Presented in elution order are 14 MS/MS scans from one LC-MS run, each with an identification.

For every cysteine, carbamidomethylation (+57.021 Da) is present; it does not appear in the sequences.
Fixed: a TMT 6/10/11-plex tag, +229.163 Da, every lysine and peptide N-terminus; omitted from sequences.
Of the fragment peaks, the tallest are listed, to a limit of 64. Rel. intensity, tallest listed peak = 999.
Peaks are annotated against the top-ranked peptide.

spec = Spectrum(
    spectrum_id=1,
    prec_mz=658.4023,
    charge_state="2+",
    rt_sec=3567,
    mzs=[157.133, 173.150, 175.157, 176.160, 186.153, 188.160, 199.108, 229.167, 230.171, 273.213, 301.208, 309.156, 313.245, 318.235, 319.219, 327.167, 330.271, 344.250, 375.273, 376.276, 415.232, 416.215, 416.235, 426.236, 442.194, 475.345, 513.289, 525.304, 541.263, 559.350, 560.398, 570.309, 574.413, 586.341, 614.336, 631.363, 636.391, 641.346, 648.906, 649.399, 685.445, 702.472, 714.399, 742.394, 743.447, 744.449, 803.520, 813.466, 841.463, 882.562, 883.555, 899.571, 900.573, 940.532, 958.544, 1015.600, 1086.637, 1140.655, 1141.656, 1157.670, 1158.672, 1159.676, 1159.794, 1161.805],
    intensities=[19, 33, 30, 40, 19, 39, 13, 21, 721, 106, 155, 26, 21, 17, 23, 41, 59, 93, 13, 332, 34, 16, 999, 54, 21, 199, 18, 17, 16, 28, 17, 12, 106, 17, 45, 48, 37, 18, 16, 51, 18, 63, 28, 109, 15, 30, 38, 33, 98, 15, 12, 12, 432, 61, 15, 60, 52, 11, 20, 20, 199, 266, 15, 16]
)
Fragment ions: internal PT (199.108); cleaved tag (230.171); a1 (273.213); b1 (301.208); internal PTQ-H2O (309.156); internal PTQ (327.167); y1 (376.276); b2 (416.235); internal PTQV (426.236); internal DPTQ (442.194); y2 (475.345); b3 (513.289); internal PTQVV (525.304); y3 (574.413); a4 (586.341); b4 (614.336); precursor-H2O++ (649.399); y4-NH3 (685.445); y4 (702.472); a5 (714.399); b5 (742.394); y5 (803.520); a6 (813.466); b6 (841.463); y6-H2O (882.562); y6-NH3 (883.555); y6 (900.573); b7 (940.532); y7 (1015.600)
Possible identities:
- ADPTQVVK [0.99]
Precursor mass error: -0.9 ppm | Share of listed intensity explained: 74%

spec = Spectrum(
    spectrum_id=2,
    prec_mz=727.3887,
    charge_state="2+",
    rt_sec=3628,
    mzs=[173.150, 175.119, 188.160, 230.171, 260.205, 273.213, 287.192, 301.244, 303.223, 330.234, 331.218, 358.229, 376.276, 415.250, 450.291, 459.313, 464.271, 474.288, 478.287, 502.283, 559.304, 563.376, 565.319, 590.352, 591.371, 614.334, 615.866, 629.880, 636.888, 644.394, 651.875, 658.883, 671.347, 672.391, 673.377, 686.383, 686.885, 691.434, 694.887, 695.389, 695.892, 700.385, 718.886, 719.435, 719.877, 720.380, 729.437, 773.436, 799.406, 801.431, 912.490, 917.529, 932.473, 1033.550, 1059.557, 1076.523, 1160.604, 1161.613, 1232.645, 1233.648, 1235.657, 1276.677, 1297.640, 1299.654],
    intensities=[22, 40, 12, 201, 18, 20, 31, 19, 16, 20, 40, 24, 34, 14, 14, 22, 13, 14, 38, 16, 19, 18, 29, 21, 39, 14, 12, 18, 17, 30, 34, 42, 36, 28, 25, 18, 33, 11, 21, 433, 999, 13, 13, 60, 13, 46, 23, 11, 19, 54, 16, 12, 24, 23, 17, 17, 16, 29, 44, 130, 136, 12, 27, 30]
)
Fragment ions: y1 (175.119); cleaved tag (230.171); a1 (303.223); b1 (331.218); a2 (450.291); b2 (478.287); a3 (563.376); b3 (591.371); y6-CH4SO (671.347); a4 (691.434); precursor-CH4SO++ (695.389); b4 (719.435); y7-CH4SO (799.406); y8-CH4SO (912.490); b6 (917.529); y9-CH4SO (1059.557)
Possible identities:
- TFIQPTQSM[+15.9949]R [0.90]
Precursor mass error: +2.1 ppm | Share of listed intensity explained: 31% | Protein match: Amidophosphoribosyltransferase (purF, Q55038) | Organism: Synechococcus elongatus
Probably co-isolated: GAGSGIEMM[+15.9949]K (2+, m/z 727.89): b2 (358.229); y1 (376.276); b3 (415.250); b4 (502.283); b5 (559.304); b6 (672.391); b7 (801.431); b8 (932.473)

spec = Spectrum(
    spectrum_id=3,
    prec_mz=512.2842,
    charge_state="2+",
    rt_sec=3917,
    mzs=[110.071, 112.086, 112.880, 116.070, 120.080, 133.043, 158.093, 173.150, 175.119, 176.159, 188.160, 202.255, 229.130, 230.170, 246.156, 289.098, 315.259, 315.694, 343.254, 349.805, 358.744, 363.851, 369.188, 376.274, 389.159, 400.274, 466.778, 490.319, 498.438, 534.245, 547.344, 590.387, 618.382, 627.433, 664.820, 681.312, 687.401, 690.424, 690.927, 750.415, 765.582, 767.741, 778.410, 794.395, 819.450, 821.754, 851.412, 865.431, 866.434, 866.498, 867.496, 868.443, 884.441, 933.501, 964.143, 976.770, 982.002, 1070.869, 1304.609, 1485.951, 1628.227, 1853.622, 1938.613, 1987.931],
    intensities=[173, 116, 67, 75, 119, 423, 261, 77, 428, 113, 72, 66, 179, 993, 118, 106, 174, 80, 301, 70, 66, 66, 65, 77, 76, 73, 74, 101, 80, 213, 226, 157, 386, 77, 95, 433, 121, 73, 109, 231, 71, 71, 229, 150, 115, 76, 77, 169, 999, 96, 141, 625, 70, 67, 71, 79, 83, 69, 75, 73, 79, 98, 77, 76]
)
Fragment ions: R-NH3 immonium (112.086); F immonium (120.080); C(cam) immonium (133.043); y1-NH3 (158.093); y1 (175.119); y2-NH3 (229.130); cleaved tag (230.170); y2 (246.156); internal GAC (289.098); a1 (315.259); b1 (343.254); y3-NH3 (389.159); b2 (490.319); y5 (534.245); b3 (547.344); a4 (590.387); b4 (618.382); y6 (681.312); a5 (750.415); b5 (778.410)
Possible identities:
- LFGACAR [0.99]
Precursor mass error: +0.4 ppm | Share of listed intensity explained: 50% | Protein match: 6-carboxy-5,6,7,8-tetrahydropterin synthase (SEF0045, Q8KPQ0) | Organism: Synechococcus elongatus

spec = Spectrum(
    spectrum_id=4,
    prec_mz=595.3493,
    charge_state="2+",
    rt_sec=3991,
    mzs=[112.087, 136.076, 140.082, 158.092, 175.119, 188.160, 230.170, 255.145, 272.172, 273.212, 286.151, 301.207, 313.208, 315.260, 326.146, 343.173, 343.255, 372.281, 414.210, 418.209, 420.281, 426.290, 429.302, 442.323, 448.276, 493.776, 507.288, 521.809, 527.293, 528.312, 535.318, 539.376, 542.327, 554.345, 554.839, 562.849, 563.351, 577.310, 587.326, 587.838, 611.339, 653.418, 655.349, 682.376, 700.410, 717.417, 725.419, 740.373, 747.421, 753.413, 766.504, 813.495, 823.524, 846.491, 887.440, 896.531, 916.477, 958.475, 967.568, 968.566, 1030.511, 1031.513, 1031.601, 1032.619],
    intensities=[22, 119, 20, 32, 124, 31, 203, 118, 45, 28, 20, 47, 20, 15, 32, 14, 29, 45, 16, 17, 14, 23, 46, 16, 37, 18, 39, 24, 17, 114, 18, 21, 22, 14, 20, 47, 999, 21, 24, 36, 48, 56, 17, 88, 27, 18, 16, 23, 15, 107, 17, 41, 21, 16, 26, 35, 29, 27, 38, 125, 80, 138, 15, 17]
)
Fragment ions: R-NH3 immonium (112.087); y1-NH3 (158.092); y1 (175.119); cleaved tag (230.170); y2-NH3 (286.151); y3-NH3 (343.173); b2-CH4SO (426.290); b3-CH4SO (539.376); precursor-CH4SO++ (563.351); y5 (587.326); b4-CH4SO (653.418); y6 (700.410); b4 (717.417); b5-CH4SO (766.504); y7 (813.495); b6-CH4SO (823.524)
Possible identities:
- M[+15.9949]LINLGQR [0.90]
Precursor mass error: -0.9 ppm | Share of listed intensity explained: 46% | Protein match: Plastoquinone biosynthesis coenzyme/ Coq4 family protein (Synpcc7942_0304, Q31RI3) | Organism: Synechococcus elongatus

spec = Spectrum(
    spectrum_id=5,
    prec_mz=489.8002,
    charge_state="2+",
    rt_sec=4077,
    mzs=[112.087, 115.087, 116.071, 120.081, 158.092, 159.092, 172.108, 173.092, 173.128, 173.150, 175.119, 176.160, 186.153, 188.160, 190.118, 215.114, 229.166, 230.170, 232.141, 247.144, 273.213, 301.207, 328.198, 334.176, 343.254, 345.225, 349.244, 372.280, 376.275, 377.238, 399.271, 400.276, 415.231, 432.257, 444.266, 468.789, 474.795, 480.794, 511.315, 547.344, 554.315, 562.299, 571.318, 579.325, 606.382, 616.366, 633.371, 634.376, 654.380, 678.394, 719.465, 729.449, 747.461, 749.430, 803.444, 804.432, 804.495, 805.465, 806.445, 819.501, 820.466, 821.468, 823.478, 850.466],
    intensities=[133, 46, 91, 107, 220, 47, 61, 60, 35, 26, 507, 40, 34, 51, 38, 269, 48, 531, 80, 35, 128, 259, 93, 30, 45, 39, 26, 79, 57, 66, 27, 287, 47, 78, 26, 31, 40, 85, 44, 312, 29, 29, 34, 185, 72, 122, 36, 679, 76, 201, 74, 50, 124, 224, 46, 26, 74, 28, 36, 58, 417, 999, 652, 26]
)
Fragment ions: R-NH3 immonium (112.087); F immonium (120.081); y1-NH3 (158.092); y1 (175.119); y2-NH3 (215.114); cleaved tag (230.170); y2 (232.141); internal VF (247.144); a1 (273.213); b1 (301.207); y3-NH3 (328.198); internal VFS (334.176); y3 (345.225); a2 (372.280); b2 (400.276); y4-NH3 (415.231); y4 (432.257); precursor-H2O++ (480.794); b3 (547.344); y5-NH3 (562.299); y5 (579.325); a4 (606.382); b4-H2O (616.366); b4 (634.376); y6 (678.394); a5 (719.465); b5-H2O (729.449); b5 (747.461)
Possible identities:
- AVFSIGR [0.99]
Precursor mass error: -0.3 ppm | Share of listed intensity explained: 57%

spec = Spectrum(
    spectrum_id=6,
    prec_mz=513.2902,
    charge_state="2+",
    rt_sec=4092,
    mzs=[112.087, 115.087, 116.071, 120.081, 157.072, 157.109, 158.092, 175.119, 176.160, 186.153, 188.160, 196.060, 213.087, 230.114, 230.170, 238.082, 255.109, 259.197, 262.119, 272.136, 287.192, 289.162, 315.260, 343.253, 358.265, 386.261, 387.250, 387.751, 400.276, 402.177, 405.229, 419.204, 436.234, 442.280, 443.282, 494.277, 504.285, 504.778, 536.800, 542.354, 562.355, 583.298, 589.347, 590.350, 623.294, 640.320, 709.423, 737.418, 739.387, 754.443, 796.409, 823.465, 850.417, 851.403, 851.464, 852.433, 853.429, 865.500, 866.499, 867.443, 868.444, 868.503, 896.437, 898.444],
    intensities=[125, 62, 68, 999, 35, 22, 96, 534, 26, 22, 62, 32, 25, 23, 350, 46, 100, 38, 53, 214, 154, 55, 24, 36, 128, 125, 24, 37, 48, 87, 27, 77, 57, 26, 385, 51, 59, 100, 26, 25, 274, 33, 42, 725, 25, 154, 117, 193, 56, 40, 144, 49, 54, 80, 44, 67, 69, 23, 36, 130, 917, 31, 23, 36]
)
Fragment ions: R-NH3 immonium (112.087); F immonium (120.081); y1-H2O (157.109); y1-NH3 (158.092); y1 (175.119); cleaved tag (230.170); a1 (259.197); internal FN (262.119); y2-NH3 (272.136); b1 (287.192); y2 (289.162); a2 (358.265); b2 (386.261); y3-NH3 (419.204); y3 (436.234); b3 (443.282); precursor-H2O++ (504.285); precursor-NH3++ (504.778); a4 (562.355); y4 (583.298); b4 (590.350); y5-NH3 (623.294); y5 (640.320); a5 (709.423); b5 (737.418); y6 (739.387); a6 (823.465); b6 (851.464)
Possible identities:
- GVGFFNR [0.99]
Precursor mass error: +0.1 ppm | Share of listed intensity explained: 67%

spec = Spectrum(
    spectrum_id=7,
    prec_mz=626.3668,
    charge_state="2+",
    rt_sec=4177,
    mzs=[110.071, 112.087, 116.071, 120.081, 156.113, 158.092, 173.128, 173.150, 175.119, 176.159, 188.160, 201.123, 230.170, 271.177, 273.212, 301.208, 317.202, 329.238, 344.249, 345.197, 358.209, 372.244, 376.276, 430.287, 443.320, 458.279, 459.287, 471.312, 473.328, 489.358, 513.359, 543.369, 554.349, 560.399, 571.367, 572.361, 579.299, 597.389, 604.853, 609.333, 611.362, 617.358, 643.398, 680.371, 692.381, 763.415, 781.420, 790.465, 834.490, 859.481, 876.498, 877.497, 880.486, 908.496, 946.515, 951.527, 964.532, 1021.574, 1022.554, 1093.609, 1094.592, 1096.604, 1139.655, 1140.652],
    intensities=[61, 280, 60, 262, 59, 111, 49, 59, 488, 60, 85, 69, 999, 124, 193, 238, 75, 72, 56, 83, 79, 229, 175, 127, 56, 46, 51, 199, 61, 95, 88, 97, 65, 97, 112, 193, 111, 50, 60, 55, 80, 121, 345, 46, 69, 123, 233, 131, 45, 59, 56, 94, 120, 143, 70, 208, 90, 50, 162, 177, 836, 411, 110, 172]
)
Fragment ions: R-NH3 immonium (112.087); F immonium (120.081); y1-NH3 (158.092); internal VT-CO (173.128); y1 (175.119); internal VT (201.123); cleaved tag (230.170); y2-NH3 (271.177); a1 (273.212); b1 (301.208); a2 (344.249); y3-NH3 (358.209); b2 (372.244); a3 (443.320); b3 (471.312); b4-H2O (554.349); b4 (572.361); y5 (609.333); precursor-H2O++ (617.358); b5 (643.398); y6 (680.371); y7-H2O (763.415); y7 (781.420); b6 (790.465); b7-H2O (859.481); b7 (877.497); y8 (880.486); b8-H2O (946.515); y9 (951.527); b8 (964.532)
Possible identities:
- AAVTAFSSLR [0.99]
Precursor mass error: +0.4 ppm | Share of listed intensity explained: 57% | Protein match: N-acetylmuramic acid 6-phosphate etherase (murQ, O33701) | Organism: Synechococcus elongatus

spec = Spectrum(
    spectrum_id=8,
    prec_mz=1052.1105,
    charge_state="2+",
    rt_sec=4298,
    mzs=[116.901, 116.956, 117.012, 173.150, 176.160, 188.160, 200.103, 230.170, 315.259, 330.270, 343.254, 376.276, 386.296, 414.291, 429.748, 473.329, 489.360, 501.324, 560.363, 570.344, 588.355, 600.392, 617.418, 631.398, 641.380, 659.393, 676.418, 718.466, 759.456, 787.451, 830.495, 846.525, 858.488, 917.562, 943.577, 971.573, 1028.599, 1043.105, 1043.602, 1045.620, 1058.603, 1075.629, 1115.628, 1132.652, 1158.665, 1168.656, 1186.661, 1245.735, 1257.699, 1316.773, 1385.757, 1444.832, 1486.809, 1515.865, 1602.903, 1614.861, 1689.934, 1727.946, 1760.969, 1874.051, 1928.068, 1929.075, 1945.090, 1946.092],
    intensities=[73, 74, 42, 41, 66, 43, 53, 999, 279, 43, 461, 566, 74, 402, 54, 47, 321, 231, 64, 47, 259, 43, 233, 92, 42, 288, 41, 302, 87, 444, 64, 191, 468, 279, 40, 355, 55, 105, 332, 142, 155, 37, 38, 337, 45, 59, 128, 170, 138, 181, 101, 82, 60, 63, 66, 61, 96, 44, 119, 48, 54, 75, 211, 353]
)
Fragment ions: internal AQ (200.103); cleaved tag (230.170); a1 (315.259); b1 (343.254); y1 (376.276); a2 (386.296); b2 (414.291); a3 (473.329); y2 (489.360); b3 (501.324); a4 (560.363); b4-H2O (570.344); b4 (588.355); y3-NH3 (600.392); y3 (617.418); a5 (631.398); b5-H2O (641.380); b5 (659.393); y4 (718.466); a6 (759.456); b6 (787.451); a7 (830.495); y5 (846.525); b7 (858.488); y6 (917.562); a8 (943.577); b8 (971.573); y7-NH3 (1028.599); precursor-H2O++ (1043.105); precursor-NH3++ (1043.602); y7 (1045.620); b9 (1058.603); y8-NH3 (1115.628); y8 (1132.652); a10 (1158.665); b10-H2O (1168.656); b10 (1186.661); y9 (1245.735); b11 (1257.699); y10 (1316.773); b12 (1385.757); y11 (1444.832); b13 (1486.809); y12 (1515.865); y13 (1602.903); b14 (1614.861); y14 (1689.934); b15 (1727.946); y15 (1760.969)
Possible identities:
- LASSAQALSQAQTQLK [0.99]
Precursor mass error: -1.7 ppm | Share of listed intensity explained: 88% | Protein match: ATP synthase subunit b (atpF, Q31RF3) | Organism: Synechococcus elongatus

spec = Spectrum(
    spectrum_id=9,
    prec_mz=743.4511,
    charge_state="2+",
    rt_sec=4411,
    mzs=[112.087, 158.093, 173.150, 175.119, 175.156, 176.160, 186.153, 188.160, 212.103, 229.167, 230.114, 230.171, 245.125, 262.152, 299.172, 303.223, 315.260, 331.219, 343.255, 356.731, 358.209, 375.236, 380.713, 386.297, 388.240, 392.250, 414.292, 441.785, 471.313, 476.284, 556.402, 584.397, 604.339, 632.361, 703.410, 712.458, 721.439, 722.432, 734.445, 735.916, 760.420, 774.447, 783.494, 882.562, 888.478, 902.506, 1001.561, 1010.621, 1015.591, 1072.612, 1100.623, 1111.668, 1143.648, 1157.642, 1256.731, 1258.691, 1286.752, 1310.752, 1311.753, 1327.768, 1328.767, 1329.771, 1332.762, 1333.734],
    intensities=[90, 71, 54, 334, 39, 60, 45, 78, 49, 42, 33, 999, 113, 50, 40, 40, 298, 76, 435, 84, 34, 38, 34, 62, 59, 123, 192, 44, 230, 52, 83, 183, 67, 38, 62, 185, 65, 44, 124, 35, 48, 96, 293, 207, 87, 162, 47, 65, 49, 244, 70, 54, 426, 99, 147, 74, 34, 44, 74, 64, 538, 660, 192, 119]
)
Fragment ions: R-NH3 immonium (112.087); y1-NH3 (158.093); y1 (175.119); internal QT-H2O (212.103); internal QT (230.114); cleaved tag (230.171); y2-NH3 (245.125); y2 (262.152); internal GIQ (299.172); a1 (315.260); b1 (343.255); y3-NH3 (358.209); y3 (375.236); a2 (386.297); b2 (414.292); b3 (471.313); y4 (476.284); a4 (556.402); b4 (584.397); y5 (604.339); y6 (703.410); b5 (712.458); precursor-H2O++ (734.445); y7 (774.447); b6 (783.494); b7 (882.562); y8 (902.506); b8 (1010.621); y9 (1015.591); y10 (1072.612); b9 (1111.668); y11 (1143.648)
Possible identities:
- LAGIQAVQTLSR [0.99]
Precursor mass error: -0.1 ppm | Share of listed intensity explained: 62% | Protein match: DEAD/DEAH box helicase-like (Synpcc7942_1065, Q31PC4) | Organism: Synechococcus elongatus
Probably co-isolated: TGPFQQIVNVR (2+, m/z 744.43): b2 (388.240); b4 (632.361); b5 (760.420); b6 (888.478); b7 (1001.561); b8 (1100.623); y10 (1157.642)

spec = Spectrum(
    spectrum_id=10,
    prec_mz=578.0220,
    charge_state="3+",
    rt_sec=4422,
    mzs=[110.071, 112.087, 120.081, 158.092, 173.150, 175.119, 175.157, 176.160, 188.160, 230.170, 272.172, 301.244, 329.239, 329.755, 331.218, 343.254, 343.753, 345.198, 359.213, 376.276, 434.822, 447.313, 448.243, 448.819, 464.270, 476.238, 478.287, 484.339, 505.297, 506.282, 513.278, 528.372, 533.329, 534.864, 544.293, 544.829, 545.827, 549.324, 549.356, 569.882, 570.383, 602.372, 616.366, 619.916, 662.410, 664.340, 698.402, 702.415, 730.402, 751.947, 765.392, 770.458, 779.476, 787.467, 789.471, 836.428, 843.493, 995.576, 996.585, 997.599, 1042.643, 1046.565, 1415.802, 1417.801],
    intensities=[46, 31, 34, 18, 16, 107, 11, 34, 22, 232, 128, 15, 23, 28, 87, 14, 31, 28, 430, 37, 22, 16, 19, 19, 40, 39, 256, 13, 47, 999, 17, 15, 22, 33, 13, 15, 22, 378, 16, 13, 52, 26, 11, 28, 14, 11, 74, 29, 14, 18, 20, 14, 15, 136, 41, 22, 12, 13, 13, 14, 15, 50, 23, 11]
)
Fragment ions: R-NH3 immonium (112.087); F immonium (120.081); y1-NH3 (158.092); y1 (175.119); cleaved tag (230.170); a1 (301.244); b1 (329.239); b2++ (343.753); b4++ (448.819); b5++ (484.339); b6++ (534.864); b7++ (570.383); b8++ (619.916); y6 (664.340); y11++ (702.415); y7 (765.392); b11++ (779.476); y8 (836.428); y10 (1046.565)
Possible identities:
- VKPLATAVFGDR [0.90]
Precursor mass error: -0.4 ppm | Share of listed intensity explained: 19% | Protein match: DUF3352 domain-containing protein (Synpcc7942_0614, Q31QM3) | Organism: Synechococcus elongatus

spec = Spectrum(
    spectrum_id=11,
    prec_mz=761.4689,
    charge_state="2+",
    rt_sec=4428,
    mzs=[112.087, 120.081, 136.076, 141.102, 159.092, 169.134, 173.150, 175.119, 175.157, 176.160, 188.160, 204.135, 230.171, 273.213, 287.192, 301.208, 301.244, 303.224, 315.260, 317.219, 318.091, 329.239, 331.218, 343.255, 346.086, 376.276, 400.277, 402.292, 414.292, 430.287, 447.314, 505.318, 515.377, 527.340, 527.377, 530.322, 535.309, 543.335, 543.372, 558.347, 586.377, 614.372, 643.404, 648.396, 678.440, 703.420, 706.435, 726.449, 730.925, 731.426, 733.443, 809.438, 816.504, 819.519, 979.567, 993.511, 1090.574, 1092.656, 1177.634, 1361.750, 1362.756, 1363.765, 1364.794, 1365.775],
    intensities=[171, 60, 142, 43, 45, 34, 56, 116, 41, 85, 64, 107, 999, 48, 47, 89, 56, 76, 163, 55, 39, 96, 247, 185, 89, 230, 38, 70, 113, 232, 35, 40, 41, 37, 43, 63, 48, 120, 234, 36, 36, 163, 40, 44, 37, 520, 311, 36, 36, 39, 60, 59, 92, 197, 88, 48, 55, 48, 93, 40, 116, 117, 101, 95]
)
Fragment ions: Y immonium (136.076); cleaved tag (230.171); a1 (303.224); b1 (331.218); y1 (376.276); a2 (402.292); b2 (430.287); y2 (505.318); a3 (515.377); b3 (543.372); a4 (678.440); y4 (703.420); b4 (706.435); y5 (816.504); b5 (819.519); y6 (979.567); y7 (1092.656)
Possible identities:
- TVIYIPTEK [0.99]
Precursor mass error: +0.8 ppm | Share of listed intensity explained: 51% | Protein match: Membrane protease subunit (Synpcc7942_2141, Q31L98) | Organism: Synechococcus elongatus

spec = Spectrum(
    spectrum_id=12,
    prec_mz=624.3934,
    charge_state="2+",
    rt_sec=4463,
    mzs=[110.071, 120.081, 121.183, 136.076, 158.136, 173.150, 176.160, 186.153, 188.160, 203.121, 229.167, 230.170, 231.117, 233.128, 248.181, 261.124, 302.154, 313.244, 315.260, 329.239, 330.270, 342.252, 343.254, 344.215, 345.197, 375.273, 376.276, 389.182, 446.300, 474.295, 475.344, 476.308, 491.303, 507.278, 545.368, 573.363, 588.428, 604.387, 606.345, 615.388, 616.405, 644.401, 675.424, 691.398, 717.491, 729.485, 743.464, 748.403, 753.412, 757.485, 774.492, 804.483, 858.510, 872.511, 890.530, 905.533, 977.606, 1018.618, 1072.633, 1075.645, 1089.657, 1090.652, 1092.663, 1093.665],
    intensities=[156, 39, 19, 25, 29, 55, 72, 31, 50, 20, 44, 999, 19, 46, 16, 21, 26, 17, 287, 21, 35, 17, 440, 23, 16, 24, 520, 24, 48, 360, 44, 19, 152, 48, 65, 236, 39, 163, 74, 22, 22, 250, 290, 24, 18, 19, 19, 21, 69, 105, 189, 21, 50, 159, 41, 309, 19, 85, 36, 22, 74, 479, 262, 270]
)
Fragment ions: internal MV-CO (203.121); cleaved tag (230.170); internal MV (231.117); internal MVA (302.154); a1 (315.260); b1 (343.254); y1 (376.276); a2 (446.300); b2 (474.295); y2 (491.303); a3 (545.368); b3 (573.363); y3 (604.387); precursor-H2O++ (615.388); a4 (616.405); b4 (644.401); y4 (675.424); a5 (729.485); b5 (757.485); y5 (774.492); b6 (872.511); y6 (905.533)
Possible identities:
- IMVAIDK [0.99]
Precursor mass error: -0.2 ppm | Share of listed intensity explained: 65%

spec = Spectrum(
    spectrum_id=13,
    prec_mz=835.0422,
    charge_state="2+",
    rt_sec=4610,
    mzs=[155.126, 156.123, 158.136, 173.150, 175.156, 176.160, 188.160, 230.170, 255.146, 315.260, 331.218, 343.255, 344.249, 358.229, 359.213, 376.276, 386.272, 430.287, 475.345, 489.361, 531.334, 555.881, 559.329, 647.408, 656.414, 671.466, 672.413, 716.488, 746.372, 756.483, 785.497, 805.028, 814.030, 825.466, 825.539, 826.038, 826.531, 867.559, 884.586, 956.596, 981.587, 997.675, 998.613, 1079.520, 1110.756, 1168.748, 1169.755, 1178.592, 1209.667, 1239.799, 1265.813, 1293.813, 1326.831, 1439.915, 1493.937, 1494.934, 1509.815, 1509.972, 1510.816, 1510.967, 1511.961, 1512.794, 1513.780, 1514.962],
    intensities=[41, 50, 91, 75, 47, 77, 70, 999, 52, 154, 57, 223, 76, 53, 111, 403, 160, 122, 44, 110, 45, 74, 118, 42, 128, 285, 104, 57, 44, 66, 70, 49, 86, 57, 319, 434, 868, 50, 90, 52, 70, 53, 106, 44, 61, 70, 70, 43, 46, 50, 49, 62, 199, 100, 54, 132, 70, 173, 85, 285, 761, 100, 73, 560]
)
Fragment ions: cleaved tag (230.170); a1 (315.260); b1 (343.255); y1 (376.276); b2 (430.287); y2 (475.345); a3 (531.334); y8++ (555.881); b3 (559.329); b10++ (647.408); y4 (671.466); b4 (672.413); b5 (785.497); precursor-H2O++ (826.038); precursor-NH3++ (826.531); y6-NH3 (867.559); y6 (884.586); b7-NH3 (981.587); y7 (997.675); b7 (998.613); y8 (1110.756); y9 (1239.799); a10 (1265.813); b10 (1293.813); y10 (1326.831)
Possible identities:
- LSELLGRPVVK [0.99]
Precursor mass error: -0.3 ppm | Share of listed intensity explained: 51%

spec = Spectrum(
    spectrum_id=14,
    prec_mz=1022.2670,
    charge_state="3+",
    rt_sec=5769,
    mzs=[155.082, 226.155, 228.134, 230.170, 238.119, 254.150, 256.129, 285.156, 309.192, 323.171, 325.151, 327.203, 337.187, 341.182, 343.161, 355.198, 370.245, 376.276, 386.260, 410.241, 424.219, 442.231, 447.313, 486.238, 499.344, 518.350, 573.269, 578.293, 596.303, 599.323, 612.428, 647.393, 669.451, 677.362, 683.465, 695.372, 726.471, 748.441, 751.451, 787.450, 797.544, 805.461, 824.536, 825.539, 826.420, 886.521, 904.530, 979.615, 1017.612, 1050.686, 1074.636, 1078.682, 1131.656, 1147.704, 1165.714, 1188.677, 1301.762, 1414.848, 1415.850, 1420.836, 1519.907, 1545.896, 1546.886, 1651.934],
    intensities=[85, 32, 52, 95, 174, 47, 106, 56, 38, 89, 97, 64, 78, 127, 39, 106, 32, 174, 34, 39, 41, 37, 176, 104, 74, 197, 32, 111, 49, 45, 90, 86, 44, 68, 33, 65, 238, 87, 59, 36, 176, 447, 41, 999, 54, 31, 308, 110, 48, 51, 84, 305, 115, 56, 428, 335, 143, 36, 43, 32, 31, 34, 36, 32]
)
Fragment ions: internal PG (155.082); internal LGG (228.134); cleaved tag (230.170); internal PGT-H2O (238.119); internal GVP (254.150); internal PGT (256.129); internal LGGG (285.156); internal LGGV (327.203); internal PGVS (341.182); internal SPGT (343.161); internal PGTV (355.198); y1 (376.276); b2 (386.260); y2 (447.313); internal PGTVM (486.238); b3 (499.344); y3 (518.350); internal PGTVMI (599.323); b4 (612.428); y4 (647.393); b5 (669.451); b6 (726.471); y5 (748.441); y6-H2O (787.450); a7 (797.544); y6 (805.461); b7 (825.539); y7-H2O (886.521); y7 (904.530); b9 (979.615); y8 (1017.612); a10 (1050.686); y9 (1074.636); b10 (1078.682); y10 (1131.656); b11-H2O (1147.704); b11 (1165.714); y11 (1188.677); y12 (1301.762); y13 (1414.848); y13 M+1 (1415.850); b14 (1420.836); b15 (1519.907); y14 (1545.896); y14 M+1 (1546.886)
Possible identities:
- GVLLGGVPGVSPGTVMILGGGIVGTEAAK [0.99]
Precursor mass error: +0.7 ppm | Share of listed intensity explained: 86%

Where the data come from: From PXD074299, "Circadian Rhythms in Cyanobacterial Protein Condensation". The biological source of the sample is Synechococcus elongatus PCC 7942 = FACHB-805. Pellet and supernatant proteins chloroform-methanol extracted, trypsin digested, TMT labelled and fractionated; nano C18 Reprosil column, 180 min ACN gradient, Orbitrap Fusion Lumos DDA top20 HCD. Digested with trypsin. Instrument: Orbitrap Fusion Lumos; fragmentation: HCD.